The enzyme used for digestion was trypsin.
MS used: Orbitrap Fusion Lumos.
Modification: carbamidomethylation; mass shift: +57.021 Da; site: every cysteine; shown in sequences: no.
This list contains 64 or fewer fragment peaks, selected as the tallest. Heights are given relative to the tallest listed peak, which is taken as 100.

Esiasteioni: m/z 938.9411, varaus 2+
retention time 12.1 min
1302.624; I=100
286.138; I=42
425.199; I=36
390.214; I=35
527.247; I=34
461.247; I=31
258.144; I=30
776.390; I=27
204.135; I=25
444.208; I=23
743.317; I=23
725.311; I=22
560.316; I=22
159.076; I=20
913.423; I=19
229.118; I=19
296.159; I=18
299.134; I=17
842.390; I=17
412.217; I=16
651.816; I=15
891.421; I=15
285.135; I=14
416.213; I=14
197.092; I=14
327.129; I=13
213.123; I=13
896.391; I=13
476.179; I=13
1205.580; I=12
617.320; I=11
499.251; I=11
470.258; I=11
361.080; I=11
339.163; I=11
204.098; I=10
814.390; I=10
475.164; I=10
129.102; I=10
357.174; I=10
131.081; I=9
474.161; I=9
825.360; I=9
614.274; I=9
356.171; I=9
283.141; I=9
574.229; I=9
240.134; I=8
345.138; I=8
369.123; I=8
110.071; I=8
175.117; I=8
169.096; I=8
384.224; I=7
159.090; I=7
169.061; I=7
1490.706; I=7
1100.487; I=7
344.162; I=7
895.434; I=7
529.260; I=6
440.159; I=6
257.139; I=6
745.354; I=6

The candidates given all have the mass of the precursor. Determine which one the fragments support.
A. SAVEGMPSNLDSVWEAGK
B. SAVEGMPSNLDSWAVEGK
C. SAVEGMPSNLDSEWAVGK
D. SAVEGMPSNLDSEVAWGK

D, i.e. SAVEGMPSNLDSEVAWGK. Ion matches (b and y): 11 for A, 11 for B, 12 for C and 14 for D.

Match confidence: firm, 99%
Fragment matches:
204.135  y2+
390.214  y3+
461.247  y4+
560.316  y5+
776.390  y7+
891.421  y8+
1205.580  y11+
1302.624  y12+
651.816  y12++
1490.706  y14+
895.434  y17++
159.076  b2+
258.144  b3+
444.208  b5+
129.102  y1-H2O+
240.134  b3-H2O+
131.081  a2+
416.213  a5+
286.138  internal-VEG
299.134  internal-PSN
357.174  internal-AVEG
412.217  internal-PSNL
527.247  internal-PSNLD
614.274  internal-PSNLDS
159.090  immonium W